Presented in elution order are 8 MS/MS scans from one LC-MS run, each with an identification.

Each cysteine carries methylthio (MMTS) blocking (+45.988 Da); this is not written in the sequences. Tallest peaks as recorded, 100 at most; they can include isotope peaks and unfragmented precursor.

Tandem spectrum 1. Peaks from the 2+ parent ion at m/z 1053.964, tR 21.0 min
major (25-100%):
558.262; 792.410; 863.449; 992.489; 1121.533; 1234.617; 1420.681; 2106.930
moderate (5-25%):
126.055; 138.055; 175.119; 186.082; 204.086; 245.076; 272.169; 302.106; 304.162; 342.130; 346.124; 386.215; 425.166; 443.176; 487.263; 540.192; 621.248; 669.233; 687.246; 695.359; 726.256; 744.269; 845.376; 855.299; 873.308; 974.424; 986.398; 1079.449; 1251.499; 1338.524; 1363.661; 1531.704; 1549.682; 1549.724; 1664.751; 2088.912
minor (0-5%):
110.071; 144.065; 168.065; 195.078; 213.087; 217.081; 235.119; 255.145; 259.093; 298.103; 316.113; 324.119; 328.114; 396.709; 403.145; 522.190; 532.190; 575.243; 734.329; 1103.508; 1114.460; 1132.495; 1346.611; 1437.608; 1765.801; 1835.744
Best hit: [Gln->pyro-Glu]-QTETDEGELEEAPHATNPR, probability 0.99
Mods: cyclisation to pyroglutamate on the N-terminus | Molecular formula: C86H131N25O37 | Share of listed intensity explained: 74% | Source protein: Antithrombin-III (EOD39_11455, A0A444UNQ6) | Location: 1108-1126 | Precursor neutral mass: 2105.913 Da
Ion assignments: 110.071 is immonium H, 175.119 is y1, 195.078 is b2-18, 213.087 is b2, 217.081 is internal TD, 235.119 is internal PH, 245.076 is internal DE, 255.145 is y2-17, 259.093 is internal EE, 272.169 is y2, 298.103 is internal EGE-18, 316.113 is internal EGE, 324.119 is b3-18, 328.114 is internal ETD-18, 342.130 is b3, 346.124 is internal ETD, 386.215 is y3, 403.145 is internal TDEG, 425.166 is b4-18, 443.176 is b4, 487.263 is y4, 540.192 is b5-18, 669.233 is b6-18, 687.246 is b6, 695.359 is y6, 726.256 is b7-18, 744.269 is b7, 792.410 is y7, 855.299 is b8-18, 863.449 is y8, 873.308 is b8, 986.398 is b9, 992.489 is y9, 1121.533 is y10, 1234.617 is y11, 1363.661 is y12, 1420.681 is y13, 1531.704 is y14-18, 1549.724 is y14, 1664.751 is y15, 1765.801 is y16, 1835.744 is b17, 2106.930 is prec

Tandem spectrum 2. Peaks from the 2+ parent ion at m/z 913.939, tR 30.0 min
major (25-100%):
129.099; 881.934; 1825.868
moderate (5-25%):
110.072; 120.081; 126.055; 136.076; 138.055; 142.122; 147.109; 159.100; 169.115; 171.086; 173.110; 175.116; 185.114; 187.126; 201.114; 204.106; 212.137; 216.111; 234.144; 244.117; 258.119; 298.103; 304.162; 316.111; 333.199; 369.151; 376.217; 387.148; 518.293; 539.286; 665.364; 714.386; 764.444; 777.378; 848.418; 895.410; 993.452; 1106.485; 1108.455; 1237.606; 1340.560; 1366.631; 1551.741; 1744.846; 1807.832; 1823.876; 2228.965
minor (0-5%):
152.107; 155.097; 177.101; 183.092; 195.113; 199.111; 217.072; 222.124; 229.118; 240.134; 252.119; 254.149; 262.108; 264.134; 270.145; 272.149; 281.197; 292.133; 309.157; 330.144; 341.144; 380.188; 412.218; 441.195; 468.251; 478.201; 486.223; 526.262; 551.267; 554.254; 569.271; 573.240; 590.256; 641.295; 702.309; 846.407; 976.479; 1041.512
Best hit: KM[Oxidation]NAEGSVDDVFGQVSK, probability 0.90
Mods: oxidation on M2 | Molecular formula: C76H123N21O29S | Share of listed intensity explained: 23% | Source protein: Adenylate kinase isoenzyme 5 isoform X1 (AK1, A0AAD8CCU2) | Location: 116-132 | Precursor neutral mass: 1825.863 Da
Ion assignments: 120.081 is immonium F, 212.137 is b2-64, 234.144 is y2, 518.293 is y5, 526.262 is b5-64, 573.240 is b5-17, 590.256 is b5, 665.364 is y6, 764.444 is y7, 881.934 is prec-64^2, 976.479 is y9-18, 1237.606 is y12, 1366.631 is y13, 1551.741 is y15

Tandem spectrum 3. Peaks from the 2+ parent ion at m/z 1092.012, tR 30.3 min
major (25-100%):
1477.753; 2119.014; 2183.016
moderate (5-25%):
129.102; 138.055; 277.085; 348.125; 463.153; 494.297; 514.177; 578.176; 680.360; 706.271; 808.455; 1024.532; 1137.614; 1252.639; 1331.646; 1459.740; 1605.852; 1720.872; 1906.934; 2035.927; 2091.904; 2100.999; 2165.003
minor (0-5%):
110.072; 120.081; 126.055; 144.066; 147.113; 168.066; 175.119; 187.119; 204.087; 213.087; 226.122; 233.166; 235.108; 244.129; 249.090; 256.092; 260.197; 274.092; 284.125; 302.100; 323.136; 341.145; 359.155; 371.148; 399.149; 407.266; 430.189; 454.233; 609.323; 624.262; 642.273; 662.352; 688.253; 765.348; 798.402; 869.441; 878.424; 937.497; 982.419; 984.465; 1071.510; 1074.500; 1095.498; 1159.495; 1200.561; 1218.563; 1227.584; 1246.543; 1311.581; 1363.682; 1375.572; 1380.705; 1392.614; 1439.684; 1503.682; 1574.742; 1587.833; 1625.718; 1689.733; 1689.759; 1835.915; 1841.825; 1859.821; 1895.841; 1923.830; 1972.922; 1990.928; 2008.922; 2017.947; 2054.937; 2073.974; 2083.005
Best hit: M[Oxidation]EADDKPQDLSEKADSFIK, probability 0.99
Mods: oxidation on M1 | Molecular formula: C92H147N23O36S | Share of listed intensity explained: 66% | Precursor neutral mass: 2182.009 Da
Ion assignments: 120.081 is immonium F, 129.102 is y1-18, 147.113 is y1, 213.087 is b2-64, 235.108 is internal SF, 244.129 is internal DK, 249.090 is a2, 260.197 is y2, 277.085 is b2, 284.125 is b3-64, 302.100 is internal ADD, 341.145 is internal PQD, 348.125 is b3, 359.155 is internal DDK, 399.149 is b4-64, 407.266 is y3, 454.233 is internal PQDL, 463.153 is b4, 494.297 is y4, 514.177 is b5-64, 578.176 is b5, 609.323 is y5, 642.273 is b6-64, 662.352 is y6-18, 680.360 is y6, 688.253 is b6-18, 706.271 is b6, 808.455 is y7, 937.497 is y8, 1024.532 is y9, 1095.498 is b10-64, 1137.614 is y10, 1159.495 is b10, 1252.639 is y11, 1363.682 is y12-17, 1375.572 is b12, 1380.705 is y12, 1459.740 is y13-18, 1477.753 is y13, 1587.833 is y14-18, 1605.852 is y14, 1689.733 is b15, 1720.872 is y15, 1835.915 is y16, 1859.821 is b17-64, 1895.841 is a17, 1906.934 is y17, 1923.830 is b17, 1972.922 is b18-64, 2183.016 is prec

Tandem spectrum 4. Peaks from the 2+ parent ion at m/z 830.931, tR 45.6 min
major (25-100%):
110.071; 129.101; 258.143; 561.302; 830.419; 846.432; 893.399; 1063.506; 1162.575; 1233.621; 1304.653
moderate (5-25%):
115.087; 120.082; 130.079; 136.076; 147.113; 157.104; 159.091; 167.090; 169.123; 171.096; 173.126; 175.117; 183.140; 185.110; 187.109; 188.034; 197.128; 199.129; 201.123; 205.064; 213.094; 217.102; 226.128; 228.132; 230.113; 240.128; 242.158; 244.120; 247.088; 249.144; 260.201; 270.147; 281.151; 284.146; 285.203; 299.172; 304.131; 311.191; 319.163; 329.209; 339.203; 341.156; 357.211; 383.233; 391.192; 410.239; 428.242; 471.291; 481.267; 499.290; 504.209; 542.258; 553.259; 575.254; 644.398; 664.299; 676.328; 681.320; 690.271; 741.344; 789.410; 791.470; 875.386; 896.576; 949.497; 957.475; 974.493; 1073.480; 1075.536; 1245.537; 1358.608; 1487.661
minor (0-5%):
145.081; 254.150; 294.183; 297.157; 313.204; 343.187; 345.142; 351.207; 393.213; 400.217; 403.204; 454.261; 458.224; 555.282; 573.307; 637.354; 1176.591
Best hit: SLGVAAVGLPDQYADGK, probability 0.99
Mods: none | Molecular formula: C73H117N19O25 | Share of listed intensity explained: 44% | Precursor neutral mass: 1659.847 Da
Ion assignments: 129.101 is y1-18, 136.076 is immonium Y, 147.113 is y1, 173.126 is a2, 187.109 is y2-17, 201.123 is b2, 228.132 is internal GVA, 258.143 is b3, 299.172 is internal GVAA, 319.163 is y3, 339.203 is b4-18, 357.211 is b4, 410.239 is b5-18, 471.291 is a6, 499.290 is b6, 504.209 is internal PDQY, 553.259 is y5, 664.299 is y6-17, 681.320 is y6, 690.271 is internal PDQYAD, 875.386 is y8-18, 893.399 is y8, 1063.506 is y10, 1162.575 is y11, 1233.621 is y12, 1304.653 is y13

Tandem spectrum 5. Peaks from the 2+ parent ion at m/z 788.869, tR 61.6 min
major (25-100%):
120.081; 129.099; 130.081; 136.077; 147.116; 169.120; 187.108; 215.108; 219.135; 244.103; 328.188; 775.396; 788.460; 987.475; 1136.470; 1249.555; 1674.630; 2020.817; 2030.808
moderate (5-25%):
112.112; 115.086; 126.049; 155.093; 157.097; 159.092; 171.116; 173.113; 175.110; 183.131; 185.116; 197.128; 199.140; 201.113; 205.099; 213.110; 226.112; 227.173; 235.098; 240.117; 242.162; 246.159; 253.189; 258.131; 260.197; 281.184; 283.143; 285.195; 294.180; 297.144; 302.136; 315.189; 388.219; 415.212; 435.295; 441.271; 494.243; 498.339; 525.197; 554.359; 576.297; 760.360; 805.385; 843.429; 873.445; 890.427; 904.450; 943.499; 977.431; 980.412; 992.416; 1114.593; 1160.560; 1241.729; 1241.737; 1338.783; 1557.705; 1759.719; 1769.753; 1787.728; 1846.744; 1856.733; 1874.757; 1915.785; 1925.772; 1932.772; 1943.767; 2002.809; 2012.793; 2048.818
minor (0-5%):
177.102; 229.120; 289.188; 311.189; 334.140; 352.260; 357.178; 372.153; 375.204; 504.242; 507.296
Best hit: DVLLCPDASLEEAR, probability 0.99
Mods: only the fixed ones | Molecular formula: C65H109N17O24S2 | Share of listed intensity explained: 21% | Source protein: protein deglycase (PARK7, A0AAD8FZ69) | Location: 49-62 | Precursor neutral mass: 1575.723 Da
Ion assignments: 187.108 is a2, 246.159 is y2, 328.188 is b3, 375.204 is y3, 441.271 is b4, 494.243 is y9^2, 504.242 is y4, 775.396 is y7, 890.427 is y8, 987.475 is y9, 1136.470 is y10, 1249.555 is y11

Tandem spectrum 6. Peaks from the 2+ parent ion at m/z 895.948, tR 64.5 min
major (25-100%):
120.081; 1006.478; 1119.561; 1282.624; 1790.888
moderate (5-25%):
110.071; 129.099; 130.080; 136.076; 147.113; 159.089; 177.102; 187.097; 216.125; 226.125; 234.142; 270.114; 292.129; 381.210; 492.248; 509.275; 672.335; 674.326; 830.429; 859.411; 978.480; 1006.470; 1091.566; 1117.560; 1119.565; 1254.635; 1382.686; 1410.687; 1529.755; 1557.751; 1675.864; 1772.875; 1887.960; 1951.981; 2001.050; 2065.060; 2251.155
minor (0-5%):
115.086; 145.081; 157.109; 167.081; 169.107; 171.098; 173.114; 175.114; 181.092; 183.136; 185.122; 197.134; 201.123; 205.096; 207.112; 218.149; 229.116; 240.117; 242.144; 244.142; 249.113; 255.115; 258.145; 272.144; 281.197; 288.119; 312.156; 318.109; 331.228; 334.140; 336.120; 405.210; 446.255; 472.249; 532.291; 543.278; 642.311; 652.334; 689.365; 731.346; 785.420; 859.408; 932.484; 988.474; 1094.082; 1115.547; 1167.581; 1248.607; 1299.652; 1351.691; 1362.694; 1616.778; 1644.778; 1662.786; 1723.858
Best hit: DRVTAMGQFIYQFSK, probability 0.99
Mods: none | Molecular formula: C81H123N21O23S | Share of listed intensity explained: 61% | Source protein: Serum albumin 2 (EOD39_11471, A0A662YVA5) | Location: 192-206 | Precursor neutral mass: 1789.881 Da
Ion assignments: 120.081 is immonium F, 136.076 is immonium Y, 147.113 is y1, 234.142 is y2, 244.142 is a2, 381.210 is y3, 405.210 is internal IYQ, 472.249 is b4, 492.248 is y4-17, 509.275 is y4, 672.335 is y5, 674.326 is b6, 731.346 is b7, 785.420 is y6, 859.408 is b8, 932.484 is y7, 978.480 is a9, 988.474 is b9-18, 1006.478 is b9, 1091.566 is a10, 1117.560 is y9, 1119.561 is b10, 1248.607 is y10, 1254.635 is a11, 1282.624 is b11, 1382.686 is a12, 1410.687 is b12, 1529.755 is a13, 1557.751 is b13, 1616.778 is a14, 1644.778 is b14, 1675.864 is y14, 1790.888 is prec

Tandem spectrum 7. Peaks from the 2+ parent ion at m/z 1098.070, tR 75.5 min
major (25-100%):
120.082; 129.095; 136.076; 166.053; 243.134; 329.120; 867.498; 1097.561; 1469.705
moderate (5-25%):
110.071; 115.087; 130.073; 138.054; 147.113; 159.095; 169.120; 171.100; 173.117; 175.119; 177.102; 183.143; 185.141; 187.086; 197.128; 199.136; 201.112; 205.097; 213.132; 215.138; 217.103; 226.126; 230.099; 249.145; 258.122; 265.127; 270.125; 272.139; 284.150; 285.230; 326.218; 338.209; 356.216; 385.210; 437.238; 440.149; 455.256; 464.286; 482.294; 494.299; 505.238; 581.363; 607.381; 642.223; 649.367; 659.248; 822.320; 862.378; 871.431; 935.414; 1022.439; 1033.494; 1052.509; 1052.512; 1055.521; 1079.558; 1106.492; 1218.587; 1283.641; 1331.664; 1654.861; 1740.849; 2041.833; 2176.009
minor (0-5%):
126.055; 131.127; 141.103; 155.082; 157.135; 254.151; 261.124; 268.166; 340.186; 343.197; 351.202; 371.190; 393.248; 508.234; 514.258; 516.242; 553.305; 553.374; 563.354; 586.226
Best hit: EILVGDVGESVDDPYLTFVK, probability 0.90
Mods: none | Molecular formula: C100H155N21O34 | Share of listed intensity explained: 27% | Precursor neutral mass: 2194.125 Da
Ion assignments: 120.082 is immonium F, 136.076 is immonium Y, 147.113 is y1, 215.138 is a2, 243.134 is b2, 338.209 is b3-18, 356.216 is b3, 371.190 is internal VGDV, 385.210 is internal LVGD, 393.248 is y3, 494.299 is y4, 607.381 is y5, 867.498 is y7, 1079.558 is y9-18, 1283.641 is y11, 1469.705 is y13, 1740.849 is y16

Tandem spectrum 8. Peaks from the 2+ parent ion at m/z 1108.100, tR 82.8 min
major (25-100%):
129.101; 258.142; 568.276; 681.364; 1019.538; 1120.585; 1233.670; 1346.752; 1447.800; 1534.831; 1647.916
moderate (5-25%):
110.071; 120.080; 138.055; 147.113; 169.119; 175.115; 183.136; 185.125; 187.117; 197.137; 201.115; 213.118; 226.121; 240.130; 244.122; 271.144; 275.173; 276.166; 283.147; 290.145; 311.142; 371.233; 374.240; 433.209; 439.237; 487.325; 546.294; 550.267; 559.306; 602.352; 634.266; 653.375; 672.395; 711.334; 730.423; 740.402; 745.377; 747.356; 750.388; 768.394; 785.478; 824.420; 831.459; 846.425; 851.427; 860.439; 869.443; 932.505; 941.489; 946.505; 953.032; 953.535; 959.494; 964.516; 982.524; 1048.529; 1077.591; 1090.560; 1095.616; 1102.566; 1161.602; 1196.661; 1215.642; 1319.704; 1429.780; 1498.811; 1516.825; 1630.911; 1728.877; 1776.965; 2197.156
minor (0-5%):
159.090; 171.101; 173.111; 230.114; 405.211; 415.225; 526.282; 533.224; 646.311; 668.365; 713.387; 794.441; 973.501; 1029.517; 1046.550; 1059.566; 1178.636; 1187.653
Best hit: YFKELSTLLTSTTQDLVQK, probability 0.99
Mods: none | Molecular formula: C100H163N23O33 | Share of listed intensity explained: 70% | Source protein: Type-4 ice-structuring protein LS-12 (EOD39_21253, A0A444UT93) | Location: 40-58 | Precursor neutral mass: 2214.185 Da
Ion assignments: 120.080 is immonium F, 129.101 is y1-18, 147.113 is y1, 230.114 is internal TQ, 258.142 is y2-17, 275.173 is y2, 283.147 is a2, 311.142 is b2, 371.233 is internal KEL, 374.240 is y3, 405.211 is internal FKE, 439.237 is b3, 487.325 is y4, 550.267 is b4-18, 568.276 is b4, 602.352 is y5, 681.364 is b5, 713.387 is y6-17, 740.402 is a6, 750.388 is b6-18, 768.394 is b6, 831.459 is y7, 851.427 is b7-18, 869.443 is b7, 932.505 is y8, 953.032 is y17^2, 953.535 is y17^2 M+1, 964.516 is b8-18, 982.524 is b8, 1019.538 is y9, 1077.591 is b9-18, 1095.616 is b9, 1102.566 is y10-18, 1120.585 is y10, 1178.636 is b10-18, 1196.661 is b10, 1233.670 is y11, 1346.752 is y12, 1429.780 is y13-18, 1447.800 is y13, 1516.825 is y14-18, 1534.831 is y14, 1647.916 is y15, 1728.877 is b15, 1776.965 is y16

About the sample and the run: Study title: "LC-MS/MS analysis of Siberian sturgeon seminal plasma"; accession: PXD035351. This sample is of Acipenser baerii origin. Conditions of this sample: material: seminal plasma; treatment: LH-RH injection. Cleaved with trypsin. MS used: Orbitrap Exploris 480.